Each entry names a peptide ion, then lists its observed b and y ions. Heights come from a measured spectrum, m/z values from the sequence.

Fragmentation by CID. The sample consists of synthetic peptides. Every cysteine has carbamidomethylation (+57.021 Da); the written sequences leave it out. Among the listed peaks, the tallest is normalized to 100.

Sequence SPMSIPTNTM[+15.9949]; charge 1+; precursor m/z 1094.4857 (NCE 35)
516.25 2 b5
579.24 100 y5
692.33 4 y6
714.35 1 b7
779.36 2 y7
828.39 2 b8
910.40 2 y8
929.44 5 b9

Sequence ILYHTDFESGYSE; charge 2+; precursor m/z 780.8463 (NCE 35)
235.09 17 y2
398.16 5 y3
445.72 1 b7^2
455.18 6 y4
527.30 4 b4
542.21 22 y5
582.27 9 b10^2
586.23 2 y10^2
628.35 6 b5
663.80 32 b11^2
667.76 5 y11^2
671.25 15 y6
707.32 64 b12^2
724.30 11 y12^2
743.37 11 b6
818.32 6 y7
890.44 18 b7
933.35 3 y8
1019.48 65 b8
1034.39 4 y9
1106.52 25 b9
1163.54 26 b10
1171.45 5 y10
1326.60 100 b11
1334.52 6 y11
1413.63 6 b12

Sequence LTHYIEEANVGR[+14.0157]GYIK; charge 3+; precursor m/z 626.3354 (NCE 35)
352.20 7 b3
460.77 2 y8^2
479.24 2 b8^2
480.28 2 y4
496.29 12 y9^2
515.26 7 b4
560.81 7 y10^2
614.30 23 b11^2
681.87 47 y12^2
699.36 2 b12^2
707.42 5 y6
727.87 5 b13^2
757.39 5 b6
763.40 100 y13^2
806.49 5 y7
809.40 9 b14^2
831.93 53 y14^2
865.95 12 b15^2
882.46 7 y15^2
886.43 5 b7
920.53 2 y8

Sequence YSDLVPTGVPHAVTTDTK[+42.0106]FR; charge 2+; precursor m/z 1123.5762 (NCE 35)
366.13 3 b3
479.21 4 b4
492.29 1 y3
578.28 6 b5
593.34 14 y4
657.84 10 y11^2
708.37 2 y5
735.89 1 y13^2
769.90 1 b15^2
809.42 4 y6
827.41 1 b16^2
833.40 5 b8
834.94 86 y15^2
884.47 8 y16^2
910.46 15 y7
932.47 14 b9
941.02 13 y17^2
998.53 2 y18^2
1009.53 10 y8
1029.53 1 b10
1042.04 1 y19^2
1080.57 10 y9
1166.58 3 b11
1217.63 2 y10
1237.62 4 b12
1314.68 100 y11
1336.69 7 b13
1413.75 3 y12
1470.77 4 y13
1571.82 2 y14
1653.81 6 b16
1668.87 55 y15

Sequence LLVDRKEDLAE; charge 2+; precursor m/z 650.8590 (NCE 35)
219.10 8 y2
227.18 29 b2
299.19 2 b5^2
326.24 5 b3
332.18 8 y3
363.24 2 b6^2
427.76 3 b7^2
430.73 13 y7^2
441.27 17 b4
447.21 6 y4
485.27 32 b8^2
488.24 6 y8^2
537.77 48 y9^2
541.81 46 b9^2
576.25 22 y5
577.33 100 b10^2
594.32 22 y10^2
597.37 21 b5
704.35 6 y6
725.47 22 b6
854.51 24 b7
860.45 43 y7
969.54 51 b8
975.47 16 y8
1074.54 30 y9
1082.62 22 b9
1153.66 5 b10
1187.63 2 y10

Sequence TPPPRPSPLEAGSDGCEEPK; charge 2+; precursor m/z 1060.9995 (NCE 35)
549.31 3 b5
662.28 3 y5
701.85 3 b14^2
719.30 54 y6
810.38 3 b16^2
834.33 5 y7
864.90 3 y16^2
874.90 4 b17^2
913.42 5 y17^2
939.42 32 b18^2
943.54 5 b9
961.95 100 y18^2
978.38 7 y9
987.95 7 b19^2
1010.48 13 y19^2
1049.42 8 y10
1072.58 13 b10
1143.62 5 b11
1178.46 3 y11
1200.64 1 b12
1287.67 3 b13
1388.60 3 y13
1402.70 54 b14
1572.68 4 y15
1748.79 7 b17
1825.84 7 y17
1877.83 18 b18
1922.89 3 y18

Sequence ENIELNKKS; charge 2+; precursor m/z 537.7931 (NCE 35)
234.14 29 y2
244.09 57 b2
357.18 29 b3
362.24 14 y3
416.25 29 y7^2
473.27 57 y8^2
476.28 71 y4
485.27 100 b8^2
486.22 14 b4
589.37 71 y5
718.41 100 y6
831.49 43 y7

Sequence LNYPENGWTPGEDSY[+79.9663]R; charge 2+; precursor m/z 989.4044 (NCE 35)
391.20 3 b3
418.15 1 y2
505.18 5 y3
595.73 1 y9^2
617.29 2 b5
620.21 6 y4
681.26 1 y11^2
731.34 6 b6
749.25 2 y5
788.36 3 b7
794.31 55 y13^2
806.27 17 y6
875.84 44 y14^2
903.32 100 y7
932.86 4 y15^2
974.44 9 b8
1004.37 24 y8
1075.48 19 b9
1172.54 2 b10
1190.45 5 y9
1229.56 1 b11
1247.47 11 y10
1358.60 3 b12
1361.52 7 y11
1473.63 3 b13
1490.56 1 y12
1587.61 15 y13

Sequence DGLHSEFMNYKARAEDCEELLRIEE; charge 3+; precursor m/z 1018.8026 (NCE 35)
423.20 6 b4
510.23 4 b5
546.29 2 y4
595.79 2 y9^2
639.27 3 b6
653.30 1 y10^2
659.37 3 y5
753.34 2 y12^2
772.46 8 y6
775.36 3 b13^2
786.34 4 b7
810.88 12 b14^2
831.39 9 y13^2
866.91 13 y14^2
875.40 15 b15^2
901.50 9 y7
930.96 9 y15^2
932.92 35 b16^2
1030.54 2 y8
1031.43 2 b9
1069.51 12 y17^2
1077.45 4 b18^2
1135.03 14 y18^2
1141.98 5 b19^2
1190.57 46 y9
1194.49 3 b10
1198.52 2 b20^2
1208.57 40 y19^2
1255.06 2 b21^2
1273.09 33 y20^2
1305.60 8 y10
1316.60 100 y21^2
1322.58 2 b11
1333.11 2 b22^2
1385.13 14 y22^2
1434.64 2 y11
1505.68 3 y12

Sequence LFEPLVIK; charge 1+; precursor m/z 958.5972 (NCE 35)
359.27 7 y3
390.20 4 b3
472.35 1 y4
487.26 5 b4
569.40 100 y5
600.34 15 b5
698.44 9 y6
699.41 77 b6
812.49 38 b7
845.51 3 y7

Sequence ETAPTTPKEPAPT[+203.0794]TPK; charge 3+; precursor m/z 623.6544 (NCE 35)
231.10 2 b2
302.13 4 b3
373.70 20 y5^2
457.75 37 y7^2
522.27 1 y8^2
526.77 1 b10^2
562.29 12 b11^2
601.28 2 b6
634.84 25 y10^2
685.36 12 y11^2
735.89 7 y12^2
746.39 63 y5
762.88 1 b13^2
784.41 100 y13^2
817.43 3 y6
819.93 38 y14^2
826.43 4 b8
914.48 15 y7
955.47 2 b9
1123.56 2 b11

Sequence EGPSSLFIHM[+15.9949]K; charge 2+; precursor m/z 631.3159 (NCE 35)
284.12 3 b3
294.15 23 y2
371.16 4 b4
431.21 37 y3
446.24 4 y7^2
458.19 3 b5
484.75 7 b9^2
538.28 100 y9^2
544.29 27 y4
558.26 6 b10^2
566.79 34 y10^2
571.27 9 b6
691.36 60 y5
718.34 4 b7
804.44 20 y6
831.42 6 b8
891.48 16 y7
968.48 16 b9
978.51 3 y8
1075.56 1 y9
1115.52 7 b10

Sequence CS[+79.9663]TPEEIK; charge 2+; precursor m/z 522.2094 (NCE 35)
260.20 12 y2
308.17 3 y5^2
328.04 6 b2
358.69 5 y6^2
389.24 3 y3
429.08 100 b3
615.33 18 y5
655.18 2 b5
716.38 6 y6
784.22 5 b6

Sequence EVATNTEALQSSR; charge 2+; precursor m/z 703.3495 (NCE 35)
262.15 2 y2
331.19 6 y6^2
349.18 78 y3
446.23 4 y8^2
515.25 5 b5
553.78 1 y10^2
616.29 2 b6
638.83 4 y12^2
1057.52 100 b10
1144.55 5 b11
1231.58 3 b12
1276.65 2 y12